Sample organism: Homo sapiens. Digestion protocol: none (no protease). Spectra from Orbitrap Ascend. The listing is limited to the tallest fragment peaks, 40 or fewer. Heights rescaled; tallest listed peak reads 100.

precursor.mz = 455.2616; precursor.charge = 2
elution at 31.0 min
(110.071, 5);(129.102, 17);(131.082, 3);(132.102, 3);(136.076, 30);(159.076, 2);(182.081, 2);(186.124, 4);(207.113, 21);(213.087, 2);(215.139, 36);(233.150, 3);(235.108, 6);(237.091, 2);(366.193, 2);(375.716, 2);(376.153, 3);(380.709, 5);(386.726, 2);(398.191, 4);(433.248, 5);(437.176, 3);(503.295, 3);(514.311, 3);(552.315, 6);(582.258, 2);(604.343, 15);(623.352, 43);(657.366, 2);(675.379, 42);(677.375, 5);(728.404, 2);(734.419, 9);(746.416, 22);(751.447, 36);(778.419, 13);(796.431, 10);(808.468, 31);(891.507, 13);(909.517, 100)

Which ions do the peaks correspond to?
132.102,y1 +L
233.150,y2 +T
552.315,y4 +RY
623.352,y5 +A
751.447,y6 +K
808.468,y7 +G
159.076,b2 +TG
514.311,b5 +KAR
677.375,b6 +Y
778.419,b7 +T
215.139,y2-H2O
734.419,y6-NH3
380.709,b7-H2O^2
131.082,a2
909.517,parent
186.124,int(GK)
136.076,imm(Y)

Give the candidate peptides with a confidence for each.
#1 TGKARYTL: 0.99
Further peaks fit a co-eluting peptide: YAATSRQL/2 at m/z 455.24, with b2 235.108, y4 503.295, y5 604.343, y6 675.379, y7 746.416